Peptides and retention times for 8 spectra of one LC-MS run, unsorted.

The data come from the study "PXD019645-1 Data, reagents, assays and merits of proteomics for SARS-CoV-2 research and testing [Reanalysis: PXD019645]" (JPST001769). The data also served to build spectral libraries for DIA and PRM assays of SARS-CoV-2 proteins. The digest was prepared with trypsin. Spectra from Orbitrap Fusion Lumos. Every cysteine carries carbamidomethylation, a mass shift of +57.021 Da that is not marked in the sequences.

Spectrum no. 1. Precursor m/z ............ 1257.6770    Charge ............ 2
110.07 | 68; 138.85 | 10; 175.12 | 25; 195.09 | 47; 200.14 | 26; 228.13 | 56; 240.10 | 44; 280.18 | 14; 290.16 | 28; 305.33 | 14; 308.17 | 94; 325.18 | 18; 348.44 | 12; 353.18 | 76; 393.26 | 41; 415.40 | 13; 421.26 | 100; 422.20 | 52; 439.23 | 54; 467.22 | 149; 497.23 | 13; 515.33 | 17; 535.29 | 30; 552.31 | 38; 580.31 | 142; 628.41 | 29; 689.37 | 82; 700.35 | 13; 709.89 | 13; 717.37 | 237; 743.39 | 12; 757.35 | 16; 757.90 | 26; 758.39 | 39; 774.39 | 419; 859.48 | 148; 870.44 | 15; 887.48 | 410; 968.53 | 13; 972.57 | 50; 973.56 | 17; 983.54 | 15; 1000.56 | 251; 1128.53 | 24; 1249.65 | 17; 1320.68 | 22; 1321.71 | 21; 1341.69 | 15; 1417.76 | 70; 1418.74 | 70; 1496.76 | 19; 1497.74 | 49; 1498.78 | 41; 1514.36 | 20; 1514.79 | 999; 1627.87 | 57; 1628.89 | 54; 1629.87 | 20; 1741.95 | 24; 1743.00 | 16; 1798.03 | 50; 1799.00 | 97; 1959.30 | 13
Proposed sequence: (pyro)-QQLNIHGLLPPSFNSQEIQVLR
Confidence in the match: very strong, 99%
Runners-up: none close
Peak labels: y1+ (175.12), y4+ (515.33), y5+ (628.41), y11+ (1320.68), y12+ (1417.76), y13+ (1514.79), y13++ (757.90), y14+ (1627.87), b2+ (240.10), b3+ (353.18), b4+ (467.22), b5+ (580.31), b6+ (717.37), b7+ (774.39), b8+ (887.48), b9+ (1000.56), b7-NH3+ (757.35), b8-NH3+ (870.44), b9-NH3+ (983.54), a3+ (325.18), a4+ (439.23), a5+ (552.31), a6+ (689.37), a8+ (859.48), HG internal (195.09), LN-CO internal (200.14), LN internal (228.13), IHG internal (308.17), IHGL internal (421.26), imm. H (110.07)
Retention time: 16.3 min

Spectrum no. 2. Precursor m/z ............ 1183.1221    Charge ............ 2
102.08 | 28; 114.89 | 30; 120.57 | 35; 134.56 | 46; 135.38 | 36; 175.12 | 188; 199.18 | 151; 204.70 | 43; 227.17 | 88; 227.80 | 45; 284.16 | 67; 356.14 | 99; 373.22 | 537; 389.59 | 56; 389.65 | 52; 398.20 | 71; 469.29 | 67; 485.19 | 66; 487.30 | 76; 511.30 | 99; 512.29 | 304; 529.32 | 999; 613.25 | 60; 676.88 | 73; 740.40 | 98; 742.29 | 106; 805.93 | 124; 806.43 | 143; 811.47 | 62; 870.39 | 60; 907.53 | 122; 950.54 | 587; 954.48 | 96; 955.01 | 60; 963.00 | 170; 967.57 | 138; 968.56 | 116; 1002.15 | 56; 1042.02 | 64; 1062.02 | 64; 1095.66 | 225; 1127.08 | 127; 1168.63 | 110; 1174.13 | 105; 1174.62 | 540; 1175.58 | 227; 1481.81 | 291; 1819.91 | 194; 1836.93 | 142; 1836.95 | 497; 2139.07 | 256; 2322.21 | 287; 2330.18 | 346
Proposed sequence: ILGSASPEEEQEKPILDRPTR
Confidence in the match: very strong, 99%
Runners-up: none close
Peak labels: y1+ (175.12), y3+ (373.22), y4+ (529.32), y8+ (967.57), y9+ (1095.66), y11++ (676.88), y12+ (1481.81), y13++ (805.93), y15+ (1836.95), y19+ (2139.07), b2+ (227.17), b17+ (1836.93), y4-H2O+ (511.30), y4-NH3+ (512.29), y6-NH3+ (740.40), y8-NH3+ (950.54), b17-NH3+ (1819.91), a2+ (199.18), parent-H2O++ (1174.13), parent-NH3++ (1174.62), PEE internal (356.14), PEEEQ internal (613.25), PEEEQE internal (742.29), y13++ isotope (806.43)
Retention time: 7.2 min

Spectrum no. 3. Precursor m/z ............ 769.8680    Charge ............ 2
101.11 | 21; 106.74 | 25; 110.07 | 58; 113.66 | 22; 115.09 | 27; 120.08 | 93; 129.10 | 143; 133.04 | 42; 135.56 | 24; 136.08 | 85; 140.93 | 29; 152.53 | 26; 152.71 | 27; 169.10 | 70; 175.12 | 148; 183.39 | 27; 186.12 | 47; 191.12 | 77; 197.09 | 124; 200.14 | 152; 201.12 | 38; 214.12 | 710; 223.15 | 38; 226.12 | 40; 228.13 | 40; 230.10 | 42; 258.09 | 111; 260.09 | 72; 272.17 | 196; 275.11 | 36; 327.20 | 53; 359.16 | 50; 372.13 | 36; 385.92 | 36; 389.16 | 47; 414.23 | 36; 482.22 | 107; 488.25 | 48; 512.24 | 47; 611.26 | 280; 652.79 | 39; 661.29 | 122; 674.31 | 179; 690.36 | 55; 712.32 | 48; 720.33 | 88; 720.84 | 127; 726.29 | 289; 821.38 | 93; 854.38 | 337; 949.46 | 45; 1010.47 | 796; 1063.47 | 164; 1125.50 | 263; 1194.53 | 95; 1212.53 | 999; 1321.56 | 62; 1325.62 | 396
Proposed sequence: VNISDGVKDEFCR
Confidence in the match: very strong, 99%
Runners-up: none close
Peak labels: y1+ (175.12), y3+ (482.22), y4+ (611.26), y5+ (726.29), y6+ (854.38), y8+ (1010.47), y9+ (1125.50), y10+ (1212.53), y11+ (1325.62), y12++ (720.33), b2+ (214.12), b3+ (327.20), b4+ (414.23), y10-H2O+ (1194.53), b2-NH3+ (197.09), b5-NH3+ (512.24), a2+ (186.12), NI-CO internal (200.14), IS internal (201.12), NI internal (228.13), SDG internal (260.09), SDGV internal (359.16), imm. K (101.11), imm. F (120.08), imm. C(cam) (133.04)
Retention time: 8.2 min

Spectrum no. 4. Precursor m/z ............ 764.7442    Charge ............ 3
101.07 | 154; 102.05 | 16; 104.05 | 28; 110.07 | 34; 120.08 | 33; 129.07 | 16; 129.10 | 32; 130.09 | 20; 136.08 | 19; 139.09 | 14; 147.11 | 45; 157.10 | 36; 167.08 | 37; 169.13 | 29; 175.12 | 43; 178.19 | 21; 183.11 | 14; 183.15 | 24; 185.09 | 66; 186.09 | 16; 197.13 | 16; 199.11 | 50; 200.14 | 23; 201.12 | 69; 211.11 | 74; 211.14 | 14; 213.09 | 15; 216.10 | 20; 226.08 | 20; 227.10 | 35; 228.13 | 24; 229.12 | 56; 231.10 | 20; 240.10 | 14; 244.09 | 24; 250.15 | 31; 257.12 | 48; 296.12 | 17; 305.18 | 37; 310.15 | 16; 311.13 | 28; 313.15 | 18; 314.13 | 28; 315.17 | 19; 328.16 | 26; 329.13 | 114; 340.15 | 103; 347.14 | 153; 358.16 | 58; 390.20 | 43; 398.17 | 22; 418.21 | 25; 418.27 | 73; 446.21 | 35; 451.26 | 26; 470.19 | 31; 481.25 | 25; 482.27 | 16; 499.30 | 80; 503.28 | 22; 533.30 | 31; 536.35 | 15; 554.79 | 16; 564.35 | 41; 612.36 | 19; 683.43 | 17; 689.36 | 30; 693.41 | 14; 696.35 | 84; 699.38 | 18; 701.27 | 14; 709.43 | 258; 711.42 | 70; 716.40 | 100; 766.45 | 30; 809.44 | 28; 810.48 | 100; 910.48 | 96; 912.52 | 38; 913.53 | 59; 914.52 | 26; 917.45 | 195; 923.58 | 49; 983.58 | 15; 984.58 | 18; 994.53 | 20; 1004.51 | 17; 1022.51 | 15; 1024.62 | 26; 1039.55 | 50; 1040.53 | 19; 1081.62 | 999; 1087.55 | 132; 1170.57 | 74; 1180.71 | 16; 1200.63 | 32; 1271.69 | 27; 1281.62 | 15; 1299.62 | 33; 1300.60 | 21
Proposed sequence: VTLHLFPGENCTLTPLPGVAR
Confidence in the match: very strong, 99%
Runners-up: none close
Peak labels: y1+ (175.12), y5+ (499.30), y5++ (250.15), y7+ (709.43), y8+ (810.48), y9+ (923.58), y10+ (1024.62), b2+ (201.12), b4+ (451.26), b5+ (564.35), b6+ (711.42), b9+ (994.53), b10++ (554.79), y5-NH3+ (482.27), b2-H2O+ (183.11), b6-H2O+ (693.41), a5+ (536.35), imm. E (102.05), imm. H (110.07), imm. F (120.08)
Retention time: 13.6 min

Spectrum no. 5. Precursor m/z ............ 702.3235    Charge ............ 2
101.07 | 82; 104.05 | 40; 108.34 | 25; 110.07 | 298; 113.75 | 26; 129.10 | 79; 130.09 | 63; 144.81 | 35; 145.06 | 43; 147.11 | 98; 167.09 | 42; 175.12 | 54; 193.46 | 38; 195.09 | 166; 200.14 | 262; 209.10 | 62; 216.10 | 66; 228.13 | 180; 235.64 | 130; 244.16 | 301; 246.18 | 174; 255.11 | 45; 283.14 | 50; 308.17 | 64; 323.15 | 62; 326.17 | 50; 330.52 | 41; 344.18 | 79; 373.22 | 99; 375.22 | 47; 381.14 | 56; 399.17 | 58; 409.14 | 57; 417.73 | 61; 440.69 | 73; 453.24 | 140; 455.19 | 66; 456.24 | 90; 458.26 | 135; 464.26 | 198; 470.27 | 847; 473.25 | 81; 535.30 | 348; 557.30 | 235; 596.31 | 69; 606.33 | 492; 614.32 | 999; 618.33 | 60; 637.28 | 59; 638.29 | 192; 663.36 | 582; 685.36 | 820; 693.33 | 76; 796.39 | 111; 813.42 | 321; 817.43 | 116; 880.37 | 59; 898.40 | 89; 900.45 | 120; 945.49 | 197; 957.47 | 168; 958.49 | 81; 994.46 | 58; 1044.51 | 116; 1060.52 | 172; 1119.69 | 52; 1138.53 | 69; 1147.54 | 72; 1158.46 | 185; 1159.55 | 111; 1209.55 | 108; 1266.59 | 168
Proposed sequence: HGAGSGCLGTMEVK
Confidence in the match: very strong, 99%
Runners-up: none close
Peak labels: y1+ (147.11), y2+ (246.18), y3+ (375.22), y9+ (994.46), y11+ (1138.53), y12+ (1209.55), y13+ (1266.59), b2+ (195.09), b4+ (323.15), b9++ (399.17), b10+ (898.40), b12+ (1158.46), y1-H2O+ (129.10), y1-NH3+ (130.09), b10-H2O+ (880.37), b10-H2O++ (440.69), a2+ (167.09), parent-H2O++ (693.33), imm. M (104.05), imm. H (110.07)
Retention time: 5.1 min

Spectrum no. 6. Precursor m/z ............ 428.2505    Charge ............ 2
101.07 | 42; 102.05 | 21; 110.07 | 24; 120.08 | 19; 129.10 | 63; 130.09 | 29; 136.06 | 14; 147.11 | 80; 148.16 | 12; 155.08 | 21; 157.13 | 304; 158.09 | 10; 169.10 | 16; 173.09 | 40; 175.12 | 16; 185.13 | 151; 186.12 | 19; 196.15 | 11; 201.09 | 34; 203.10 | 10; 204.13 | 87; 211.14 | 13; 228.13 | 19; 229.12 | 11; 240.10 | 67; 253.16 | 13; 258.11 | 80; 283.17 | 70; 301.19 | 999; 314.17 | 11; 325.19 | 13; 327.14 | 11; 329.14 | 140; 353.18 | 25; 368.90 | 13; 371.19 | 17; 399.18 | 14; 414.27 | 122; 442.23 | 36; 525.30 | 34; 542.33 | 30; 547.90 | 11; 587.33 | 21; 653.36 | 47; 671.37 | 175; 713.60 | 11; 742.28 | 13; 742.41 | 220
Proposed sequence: LAEQLPGK
Confidence in the match: very strong, 99%
Runners-up: none close
Peak labels: y1+ (147.11), y2+ (204.13), y3+ (301.19), y4+ (414.27), y5+ (542.33), y6+ (671.37), y7+ (742.41), b2+ (185.13), b3+ (314.17), b4+ (442.23), y1-H2O+ (129.10), y1-NH3+ (130.09), y2-H2O+ (186.12), y3-H2O+ (283.17), y5-NH3+ (525.30), y6-H2O+ (653.36), a2+ (157.13), PG internal (155.08), AE-CO internal (173.09), AE internal (201.09), LP internal (211.14), EQ-H2O internal (240.10), EQ internal (258.11), AEQ internal (329.14), EQL-H2O internal (353.18), EQL internal (371.19), imm. Q (101.07), imm. E (102.05)
Retention time: 5.6 min

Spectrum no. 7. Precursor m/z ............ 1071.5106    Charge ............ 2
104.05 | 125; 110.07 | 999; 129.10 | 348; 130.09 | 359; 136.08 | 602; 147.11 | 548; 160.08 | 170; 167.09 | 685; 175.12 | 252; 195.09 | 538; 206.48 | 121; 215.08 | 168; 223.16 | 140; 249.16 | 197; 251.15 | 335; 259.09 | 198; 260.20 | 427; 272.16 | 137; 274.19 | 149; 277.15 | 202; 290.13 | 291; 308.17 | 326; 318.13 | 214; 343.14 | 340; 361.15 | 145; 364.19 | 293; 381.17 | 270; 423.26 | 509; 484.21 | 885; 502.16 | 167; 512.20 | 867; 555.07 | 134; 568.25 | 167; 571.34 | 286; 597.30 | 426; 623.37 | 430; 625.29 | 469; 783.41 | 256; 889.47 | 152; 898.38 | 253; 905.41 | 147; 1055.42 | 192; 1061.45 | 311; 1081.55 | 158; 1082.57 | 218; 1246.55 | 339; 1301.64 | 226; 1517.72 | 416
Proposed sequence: MWGHLSEGYGQLCSIYLK
Confidence in the match: very strong, 99%
Runners-up: none close
Peak labels: y1+ (147.11), y2+ (260.20), y3+ (423.26), y5+ (623.37), y6+ (783.41), y9+ (1081.55), y11+ (1301.64), y13+ (1517.72), b2+ (318.13), b4+ (512.20), b5+ (625.29), b8+ (898.38), b9+ (1061.45), b11+ (1246.55), y1-H2O+ (129.10), y1-NH3+ (130.09), a2+ (290.13), a4+ (484.21), a5+ (597.30), GH-CO internal (167.09), GH internal (195.09), HL-CO internal (223.16), IY-CO internal (249.16), HL internal (251.15), IY internal (277.15), GHL internal (308.17), LCS-H2O internal (343.14), LCS internal (361.15), SIY internal (364.19), WGH internal (381.17), imm. M (104.05), imm. H (110.07), imm. Y (136.08)
Retention time: 12.2 min

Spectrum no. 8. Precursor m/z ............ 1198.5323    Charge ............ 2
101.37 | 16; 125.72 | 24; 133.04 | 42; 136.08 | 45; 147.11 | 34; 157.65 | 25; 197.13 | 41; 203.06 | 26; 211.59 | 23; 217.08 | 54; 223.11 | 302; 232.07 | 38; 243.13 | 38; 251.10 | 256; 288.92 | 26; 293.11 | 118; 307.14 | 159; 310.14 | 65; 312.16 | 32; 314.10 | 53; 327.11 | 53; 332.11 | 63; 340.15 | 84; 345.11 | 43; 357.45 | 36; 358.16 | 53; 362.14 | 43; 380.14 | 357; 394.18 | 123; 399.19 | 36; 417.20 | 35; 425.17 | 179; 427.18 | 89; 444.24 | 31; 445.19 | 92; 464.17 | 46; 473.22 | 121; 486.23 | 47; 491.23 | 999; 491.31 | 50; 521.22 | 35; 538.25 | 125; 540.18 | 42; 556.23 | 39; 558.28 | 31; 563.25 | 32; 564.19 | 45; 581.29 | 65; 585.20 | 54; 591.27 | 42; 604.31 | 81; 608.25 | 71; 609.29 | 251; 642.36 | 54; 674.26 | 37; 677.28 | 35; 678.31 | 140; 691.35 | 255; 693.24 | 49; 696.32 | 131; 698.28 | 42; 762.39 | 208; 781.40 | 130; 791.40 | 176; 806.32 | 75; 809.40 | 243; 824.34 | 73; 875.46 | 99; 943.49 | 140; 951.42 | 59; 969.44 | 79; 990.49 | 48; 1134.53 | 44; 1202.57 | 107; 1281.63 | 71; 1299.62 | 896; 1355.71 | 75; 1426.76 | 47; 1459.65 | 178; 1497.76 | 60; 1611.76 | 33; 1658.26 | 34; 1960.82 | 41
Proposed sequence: SYEIDSEICPPDDLASLPSCK
Confidence in the match: very strong, 99%
Runners-up: none close
Peak labels: y1+ (147.11), y2+ (307.14), y3+ (394.18), y4+ (491.23), y5+ (604.31), y6+ (691.35), y8+ (875.46), y9+ (990.49), y11+ (1202.57), y12+ (1299.62), y13+ (1459.65), b2+ (251.10), b3+ (380.14), b5+ (608.25), b7+ (824.34), y4-H2O+ (473.22), y12-H2O+ (1281.63), b3-H2O+ (362.14), b6-H2O+ (677.28), b7-H2O+ (806.32), a2+ (223.11), DS internal (203.06), SE internal (217.08), EI internal (243.13), YE internal (293.11), PPD internal (310.14), DSE-H2O internal (314.10), DSE internal (332.11), EID-H2O internal (340.15), EID internal (358.16), PPDD internal (425.17), EIDS internal (445.19), YEID internal (521.22), PPDDL internal (538.25), PPDDLA internal (609.29), imm. C(cam) (133.04), imm. Y (136.08)
Retention time: 13.3 min